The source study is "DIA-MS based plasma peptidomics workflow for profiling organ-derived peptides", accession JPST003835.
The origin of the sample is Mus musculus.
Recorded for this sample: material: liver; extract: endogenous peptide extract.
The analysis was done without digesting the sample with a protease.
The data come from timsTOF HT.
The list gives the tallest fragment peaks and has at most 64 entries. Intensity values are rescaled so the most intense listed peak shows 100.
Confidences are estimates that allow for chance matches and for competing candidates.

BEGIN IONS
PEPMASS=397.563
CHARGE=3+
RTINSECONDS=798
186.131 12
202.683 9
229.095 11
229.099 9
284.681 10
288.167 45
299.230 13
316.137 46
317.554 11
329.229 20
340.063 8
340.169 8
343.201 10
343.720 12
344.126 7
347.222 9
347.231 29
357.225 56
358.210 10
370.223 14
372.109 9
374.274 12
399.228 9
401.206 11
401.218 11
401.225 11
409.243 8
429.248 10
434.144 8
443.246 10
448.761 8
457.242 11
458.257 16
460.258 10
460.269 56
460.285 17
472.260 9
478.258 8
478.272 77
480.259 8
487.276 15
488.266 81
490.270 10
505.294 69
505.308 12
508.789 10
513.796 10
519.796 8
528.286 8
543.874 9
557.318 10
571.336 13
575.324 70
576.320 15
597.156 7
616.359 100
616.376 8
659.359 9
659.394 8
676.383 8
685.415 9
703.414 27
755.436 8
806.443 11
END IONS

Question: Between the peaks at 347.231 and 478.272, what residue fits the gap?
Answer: The observed gap, 131.041, agrees with the residue mass of methionine (M), 131.040.

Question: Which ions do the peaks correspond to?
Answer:
347.231 y3 +SLK
478.272 y4 +M
575.324 y5 +P
288.167 y5++
703.414 y6 +K
357.225 b3 +RSI
488.266 b4 +M
616.359 b5 +K
460.258 y4-H2O
557.318 y5-H2O
685.415 y6-H2O
508.789 y9-H2O++
457.242 b8-H2O++
329.229 a3
460.269 a4
229.099 int PM

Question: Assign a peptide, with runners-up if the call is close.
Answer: RSIMKPMSLK
Match confidence: near certain, 99%
Not ruled out: none